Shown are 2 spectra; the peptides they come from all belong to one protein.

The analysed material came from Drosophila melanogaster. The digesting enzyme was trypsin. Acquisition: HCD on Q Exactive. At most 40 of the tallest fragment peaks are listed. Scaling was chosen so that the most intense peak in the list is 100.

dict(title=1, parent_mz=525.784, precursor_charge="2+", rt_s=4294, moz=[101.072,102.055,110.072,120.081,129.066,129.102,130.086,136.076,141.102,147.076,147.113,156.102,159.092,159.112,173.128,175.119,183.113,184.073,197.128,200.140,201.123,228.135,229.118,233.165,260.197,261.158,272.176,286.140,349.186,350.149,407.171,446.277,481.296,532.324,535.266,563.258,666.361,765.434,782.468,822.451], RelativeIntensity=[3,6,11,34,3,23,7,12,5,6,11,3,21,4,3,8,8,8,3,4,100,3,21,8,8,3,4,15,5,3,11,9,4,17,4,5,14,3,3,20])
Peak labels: 129.102 -> y1-H2O, 130.086 -> y1-NH3, 136.076 -> imm(Y), 147.113 -> y1, 159.092 -> imm(W), 201.123 -> a2, 229.118 -> b2, 260.197 -> y2, 286.140 -> b3, 350.149 -> int YW, 407.171 -> int GYW, 446.277 -> y3, 666.361 -> y5, 765.434 -> y6, 822.451 -> y7
First choice: DLGVGYWLK (99%)

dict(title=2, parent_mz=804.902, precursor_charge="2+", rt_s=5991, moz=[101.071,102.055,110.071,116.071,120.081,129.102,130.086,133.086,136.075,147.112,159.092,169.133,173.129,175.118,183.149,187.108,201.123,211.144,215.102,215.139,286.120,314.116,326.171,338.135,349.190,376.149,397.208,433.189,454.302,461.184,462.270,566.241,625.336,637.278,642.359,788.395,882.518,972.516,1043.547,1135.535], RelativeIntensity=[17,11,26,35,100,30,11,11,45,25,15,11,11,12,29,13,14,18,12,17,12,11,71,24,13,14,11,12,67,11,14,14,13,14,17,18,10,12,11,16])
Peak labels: 101.071 -> imm(Q), 102.055 -> imm(E), 129.102 -> y1-H2O, 130.086 -> y1-NH3, 136.075 -> imm(Y), 147.112 -> y1, 326.171 -> int PLD, 338.135 -> b3, 349.190 -> y3, 397.208 -> int PLDA, 462.270 -> y4, 566.241 -> b5, 625.336 -> y5, 637.278 -> b6, 788.395 -> y6, 972.516 -> y8, 1043.547 -> y9
First choice: [Gln->pyro-Glu]-QEPLDAAIYYLAMK (99%)

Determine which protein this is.
Uncharacterized protein DmX (Rbcn-3A, Q24593).